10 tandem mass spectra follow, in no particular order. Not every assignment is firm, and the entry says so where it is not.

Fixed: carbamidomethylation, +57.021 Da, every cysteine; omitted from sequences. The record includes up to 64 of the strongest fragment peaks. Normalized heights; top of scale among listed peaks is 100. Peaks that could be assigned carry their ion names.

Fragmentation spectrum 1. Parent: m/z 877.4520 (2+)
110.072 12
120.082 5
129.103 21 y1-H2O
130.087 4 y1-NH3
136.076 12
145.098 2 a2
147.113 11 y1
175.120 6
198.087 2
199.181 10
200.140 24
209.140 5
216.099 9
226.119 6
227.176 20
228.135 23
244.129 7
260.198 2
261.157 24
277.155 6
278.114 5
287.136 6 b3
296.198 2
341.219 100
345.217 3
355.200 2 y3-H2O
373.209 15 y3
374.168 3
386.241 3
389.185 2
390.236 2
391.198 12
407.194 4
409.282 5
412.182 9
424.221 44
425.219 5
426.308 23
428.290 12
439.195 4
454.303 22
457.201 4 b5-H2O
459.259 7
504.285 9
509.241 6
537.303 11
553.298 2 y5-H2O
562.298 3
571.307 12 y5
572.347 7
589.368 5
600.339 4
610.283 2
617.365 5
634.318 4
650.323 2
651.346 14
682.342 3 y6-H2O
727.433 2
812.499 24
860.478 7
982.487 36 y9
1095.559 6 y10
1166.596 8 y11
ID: TANTSIALPGQEPTPEK
Confidence in the match: fairly high
Alternatives: none found
Backbone bonds with an ion: 7 of 16 | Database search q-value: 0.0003

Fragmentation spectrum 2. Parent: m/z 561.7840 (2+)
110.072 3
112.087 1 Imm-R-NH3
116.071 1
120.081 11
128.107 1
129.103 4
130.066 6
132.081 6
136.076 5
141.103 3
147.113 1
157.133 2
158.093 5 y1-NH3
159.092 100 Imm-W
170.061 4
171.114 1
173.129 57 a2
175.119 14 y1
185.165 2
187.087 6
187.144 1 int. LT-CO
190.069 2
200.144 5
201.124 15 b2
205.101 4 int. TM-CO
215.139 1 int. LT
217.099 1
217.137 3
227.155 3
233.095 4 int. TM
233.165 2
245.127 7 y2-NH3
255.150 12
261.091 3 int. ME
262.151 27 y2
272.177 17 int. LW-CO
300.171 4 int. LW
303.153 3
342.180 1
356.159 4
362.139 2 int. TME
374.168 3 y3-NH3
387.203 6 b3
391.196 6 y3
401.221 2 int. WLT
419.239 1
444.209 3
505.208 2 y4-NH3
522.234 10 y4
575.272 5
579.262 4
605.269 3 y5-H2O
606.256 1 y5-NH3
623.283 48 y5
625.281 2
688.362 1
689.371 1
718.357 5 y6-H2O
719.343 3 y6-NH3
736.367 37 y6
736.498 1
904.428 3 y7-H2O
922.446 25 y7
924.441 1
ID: SLWLTMESR
Confidence in the match: high
Alternatives: none found
Backbone bonds with an ion: 7 of 8 | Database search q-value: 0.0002

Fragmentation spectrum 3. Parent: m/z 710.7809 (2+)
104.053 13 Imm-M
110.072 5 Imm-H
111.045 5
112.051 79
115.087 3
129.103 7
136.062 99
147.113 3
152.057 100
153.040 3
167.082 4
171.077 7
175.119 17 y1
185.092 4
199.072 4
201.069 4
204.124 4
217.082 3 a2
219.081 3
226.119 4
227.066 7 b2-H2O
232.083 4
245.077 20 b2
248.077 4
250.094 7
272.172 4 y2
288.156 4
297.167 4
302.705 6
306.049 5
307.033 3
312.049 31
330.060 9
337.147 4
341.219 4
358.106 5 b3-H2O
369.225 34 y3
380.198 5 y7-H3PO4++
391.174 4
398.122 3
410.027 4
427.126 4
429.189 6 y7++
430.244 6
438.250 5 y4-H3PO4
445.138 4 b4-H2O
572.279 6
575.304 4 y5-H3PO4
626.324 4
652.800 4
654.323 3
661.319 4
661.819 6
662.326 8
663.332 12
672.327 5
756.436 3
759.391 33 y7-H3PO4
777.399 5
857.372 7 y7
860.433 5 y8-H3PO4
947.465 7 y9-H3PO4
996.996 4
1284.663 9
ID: EDMSTPSHS(ph)PPR
Confidence in the match: high
Alternatives: none found
Backbone bonds with an ion: 5 of 11 | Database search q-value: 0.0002

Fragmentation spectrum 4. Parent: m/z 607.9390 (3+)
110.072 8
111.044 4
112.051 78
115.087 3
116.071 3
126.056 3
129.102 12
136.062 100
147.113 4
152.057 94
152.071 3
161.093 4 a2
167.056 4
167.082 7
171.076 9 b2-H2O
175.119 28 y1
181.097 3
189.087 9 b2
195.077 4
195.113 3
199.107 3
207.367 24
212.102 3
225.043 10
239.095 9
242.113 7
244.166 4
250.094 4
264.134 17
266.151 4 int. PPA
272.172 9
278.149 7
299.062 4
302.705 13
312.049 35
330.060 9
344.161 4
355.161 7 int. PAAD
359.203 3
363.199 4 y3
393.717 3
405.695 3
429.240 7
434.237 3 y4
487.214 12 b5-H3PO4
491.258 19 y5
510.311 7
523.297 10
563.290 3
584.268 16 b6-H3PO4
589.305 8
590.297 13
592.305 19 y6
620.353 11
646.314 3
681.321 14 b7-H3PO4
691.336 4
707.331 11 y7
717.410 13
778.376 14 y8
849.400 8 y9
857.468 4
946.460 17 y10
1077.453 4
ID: TSTNT(ph)PPPPAADTGASTR
Confidence in the match: fairly high
Alternatives: none found
Backbone bonds with an ion: 10 of 17

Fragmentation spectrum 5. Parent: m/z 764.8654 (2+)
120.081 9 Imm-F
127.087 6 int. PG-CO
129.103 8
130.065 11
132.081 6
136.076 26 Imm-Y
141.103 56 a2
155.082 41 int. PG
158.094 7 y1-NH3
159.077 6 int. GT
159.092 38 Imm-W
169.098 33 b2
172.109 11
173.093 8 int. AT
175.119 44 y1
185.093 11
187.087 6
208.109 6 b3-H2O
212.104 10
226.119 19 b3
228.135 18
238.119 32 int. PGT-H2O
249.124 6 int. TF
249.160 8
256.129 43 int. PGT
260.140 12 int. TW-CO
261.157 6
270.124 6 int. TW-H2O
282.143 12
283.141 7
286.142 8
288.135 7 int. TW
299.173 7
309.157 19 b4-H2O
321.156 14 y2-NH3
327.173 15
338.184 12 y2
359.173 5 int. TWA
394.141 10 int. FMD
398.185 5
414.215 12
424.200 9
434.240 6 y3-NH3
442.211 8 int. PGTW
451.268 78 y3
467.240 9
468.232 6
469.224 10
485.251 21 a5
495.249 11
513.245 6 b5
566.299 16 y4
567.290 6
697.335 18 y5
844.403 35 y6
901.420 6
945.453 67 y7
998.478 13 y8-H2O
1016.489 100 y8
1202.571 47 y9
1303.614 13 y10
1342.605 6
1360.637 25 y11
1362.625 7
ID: APGTWATFMDIYR
Confidence in the match: high
Alternatives: none found
Backbone bonds with an ion: 11 of 12 | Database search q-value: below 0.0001

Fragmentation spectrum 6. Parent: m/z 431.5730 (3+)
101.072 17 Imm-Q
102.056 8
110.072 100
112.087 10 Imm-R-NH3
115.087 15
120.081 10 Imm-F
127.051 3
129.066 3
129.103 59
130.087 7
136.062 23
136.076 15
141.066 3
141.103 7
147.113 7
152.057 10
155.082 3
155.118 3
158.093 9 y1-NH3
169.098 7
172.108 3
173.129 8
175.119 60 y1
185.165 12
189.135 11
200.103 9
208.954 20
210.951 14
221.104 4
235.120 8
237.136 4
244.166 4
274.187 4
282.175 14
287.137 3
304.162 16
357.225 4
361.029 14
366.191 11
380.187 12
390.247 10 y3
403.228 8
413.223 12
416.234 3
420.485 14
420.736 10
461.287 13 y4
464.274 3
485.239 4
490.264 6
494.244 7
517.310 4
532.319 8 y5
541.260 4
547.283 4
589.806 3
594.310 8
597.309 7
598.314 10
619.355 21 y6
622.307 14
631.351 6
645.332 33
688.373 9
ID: KFAQAQSAASKR
Confidence in the match: fairly high
Alternatives: none found
Backbone bonds with an ion: 5 of 11 | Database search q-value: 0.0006

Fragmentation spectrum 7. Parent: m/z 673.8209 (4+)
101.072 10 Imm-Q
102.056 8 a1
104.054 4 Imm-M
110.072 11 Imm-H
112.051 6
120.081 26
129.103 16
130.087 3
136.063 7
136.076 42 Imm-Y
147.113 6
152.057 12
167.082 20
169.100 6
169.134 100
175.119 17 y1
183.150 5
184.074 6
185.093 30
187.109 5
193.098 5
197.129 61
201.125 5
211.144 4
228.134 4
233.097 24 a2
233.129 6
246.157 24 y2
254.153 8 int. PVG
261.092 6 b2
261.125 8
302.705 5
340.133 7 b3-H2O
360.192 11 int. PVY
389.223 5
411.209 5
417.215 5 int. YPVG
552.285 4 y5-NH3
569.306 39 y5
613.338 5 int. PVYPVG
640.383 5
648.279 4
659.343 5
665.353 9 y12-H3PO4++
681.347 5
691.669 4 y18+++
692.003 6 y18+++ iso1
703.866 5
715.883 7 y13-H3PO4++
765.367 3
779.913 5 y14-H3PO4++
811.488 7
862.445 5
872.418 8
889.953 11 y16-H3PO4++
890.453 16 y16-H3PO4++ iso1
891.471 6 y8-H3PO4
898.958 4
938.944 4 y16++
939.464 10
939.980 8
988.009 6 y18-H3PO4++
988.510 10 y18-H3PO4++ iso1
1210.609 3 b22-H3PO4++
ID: EMPVYPVGYQTTSHLPRS(ph)PPEAR
Confidence in the match: low
Alternatives: EMPVYPVGYQTTS(ph)HLPRSPPEAR - very low; EMPVYPVGYQTT(ph)SHLPRSPPEAR - very low
These differ only in where the modification sits.

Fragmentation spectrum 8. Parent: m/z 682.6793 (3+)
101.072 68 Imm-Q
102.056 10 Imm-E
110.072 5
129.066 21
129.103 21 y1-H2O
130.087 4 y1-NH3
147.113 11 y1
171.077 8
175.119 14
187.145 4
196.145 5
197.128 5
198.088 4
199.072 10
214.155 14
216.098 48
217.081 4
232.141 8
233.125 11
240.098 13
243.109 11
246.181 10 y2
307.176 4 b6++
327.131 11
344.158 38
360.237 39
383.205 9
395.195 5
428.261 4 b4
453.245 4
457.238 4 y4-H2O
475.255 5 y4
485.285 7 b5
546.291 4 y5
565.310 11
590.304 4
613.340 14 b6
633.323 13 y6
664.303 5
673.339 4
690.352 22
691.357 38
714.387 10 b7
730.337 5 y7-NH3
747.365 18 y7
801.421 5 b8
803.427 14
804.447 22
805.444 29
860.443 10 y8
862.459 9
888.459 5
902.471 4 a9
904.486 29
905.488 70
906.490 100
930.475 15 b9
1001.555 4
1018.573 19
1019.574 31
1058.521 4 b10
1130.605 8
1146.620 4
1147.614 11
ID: RAVTGQTSEQQLNSANDVK
Confidence in the match: high
Alternatives: none found
Backbone bonds with an ion: 14 of 18 | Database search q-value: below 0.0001

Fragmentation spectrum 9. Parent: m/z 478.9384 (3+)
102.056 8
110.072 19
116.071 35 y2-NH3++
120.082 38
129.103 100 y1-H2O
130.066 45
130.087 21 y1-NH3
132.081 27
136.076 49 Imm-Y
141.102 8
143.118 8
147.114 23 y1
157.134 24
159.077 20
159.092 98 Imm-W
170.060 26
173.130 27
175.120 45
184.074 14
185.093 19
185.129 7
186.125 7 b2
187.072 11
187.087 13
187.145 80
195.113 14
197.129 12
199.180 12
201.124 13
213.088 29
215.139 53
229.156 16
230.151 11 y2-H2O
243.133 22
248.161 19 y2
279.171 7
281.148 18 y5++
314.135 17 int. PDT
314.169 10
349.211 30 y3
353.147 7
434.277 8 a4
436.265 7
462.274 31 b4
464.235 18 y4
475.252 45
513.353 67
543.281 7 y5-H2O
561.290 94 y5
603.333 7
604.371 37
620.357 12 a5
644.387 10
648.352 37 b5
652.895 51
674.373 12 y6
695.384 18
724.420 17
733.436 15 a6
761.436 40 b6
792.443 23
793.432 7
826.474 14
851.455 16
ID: KGYLWLIPDTTK
Confidence in the match: high
Alternatives: none found
Backbone bonds with an ion: 9 of 11 | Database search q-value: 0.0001

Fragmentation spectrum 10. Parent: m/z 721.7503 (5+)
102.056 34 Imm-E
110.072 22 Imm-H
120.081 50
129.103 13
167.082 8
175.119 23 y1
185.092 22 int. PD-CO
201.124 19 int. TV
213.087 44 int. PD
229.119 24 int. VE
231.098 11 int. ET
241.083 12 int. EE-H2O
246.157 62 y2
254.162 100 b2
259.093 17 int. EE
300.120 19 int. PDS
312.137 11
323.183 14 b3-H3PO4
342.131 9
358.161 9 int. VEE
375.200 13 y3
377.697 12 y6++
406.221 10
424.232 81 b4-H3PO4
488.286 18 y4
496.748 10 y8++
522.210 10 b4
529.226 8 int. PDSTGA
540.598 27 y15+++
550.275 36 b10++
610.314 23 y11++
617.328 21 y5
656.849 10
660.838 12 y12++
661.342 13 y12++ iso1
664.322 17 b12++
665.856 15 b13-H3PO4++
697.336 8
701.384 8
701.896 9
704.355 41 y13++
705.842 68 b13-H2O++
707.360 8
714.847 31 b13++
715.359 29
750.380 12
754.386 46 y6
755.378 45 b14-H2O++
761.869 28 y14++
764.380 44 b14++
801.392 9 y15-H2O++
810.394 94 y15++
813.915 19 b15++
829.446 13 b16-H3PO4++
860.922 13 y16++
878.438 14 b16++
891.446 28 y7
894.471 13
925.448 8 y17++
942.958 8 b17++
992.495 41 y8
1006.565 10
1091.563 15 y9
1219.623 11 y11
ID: RPS(ph)TPGGRPIPMTVVEETPDSTGAVTHHEIEAR
Confidence in the match: medium
Alternatives: RPST(ph)PGGRPIPMTVVEETPDSTGAVTHHEIEAR - very low
These differ only in where the modification sits.

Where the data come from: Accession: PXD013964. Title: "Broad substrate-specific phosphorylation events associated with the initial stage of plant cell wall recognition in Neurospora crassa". Material from Neurospora crassa was analysed. The peptides result from digestion with trypsin. MS/MS acquired on Q Exactive.